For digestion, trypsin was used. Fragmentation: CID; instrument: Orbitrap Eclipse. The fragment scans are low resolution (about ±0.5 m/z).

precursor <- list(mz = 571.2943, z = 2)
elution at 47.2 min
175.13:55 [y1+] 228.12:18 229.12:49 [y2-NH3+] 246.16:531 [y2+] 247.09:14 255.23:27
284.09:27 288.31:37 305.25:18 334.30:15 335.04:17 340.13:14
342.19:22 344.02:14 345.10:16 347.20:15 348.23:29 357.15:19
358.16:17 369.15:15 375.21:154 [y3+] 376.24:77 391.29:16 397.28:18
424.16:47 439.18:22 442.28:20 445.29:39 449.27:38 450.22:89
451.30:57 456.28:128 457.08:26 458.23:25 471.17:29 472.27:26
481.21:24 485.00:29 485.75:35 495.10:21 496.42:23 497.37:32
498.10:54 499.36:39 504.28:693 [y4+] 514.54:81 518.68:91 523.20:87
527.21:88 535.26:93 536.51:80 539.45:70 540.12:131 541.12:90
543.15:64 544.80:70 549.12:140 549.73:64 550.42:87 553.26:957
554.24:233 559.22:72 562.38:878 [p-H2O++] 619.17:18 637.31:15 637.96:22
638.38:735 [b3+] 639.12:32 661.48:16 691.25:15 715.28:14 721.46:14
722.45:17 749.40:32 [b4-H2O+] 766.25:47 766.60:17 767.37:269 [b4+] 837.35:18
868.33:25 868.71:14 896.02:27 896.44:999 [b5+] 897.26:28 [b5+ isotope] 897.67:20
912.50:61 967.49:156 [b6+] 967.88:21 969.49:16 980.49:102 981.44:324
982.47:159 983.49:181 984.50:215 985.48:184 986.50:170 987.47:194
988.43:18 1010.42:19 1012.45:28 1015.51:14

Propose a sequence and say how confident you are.
- [TMTpro]-GEFEEAR [85%]

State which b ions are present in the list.
b3, b4, b5 and b6.

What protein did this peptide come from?
Adenylate cyclase / Guanylate cyclase (KY5_6988, A0A291QKG7), residues 844 to 850.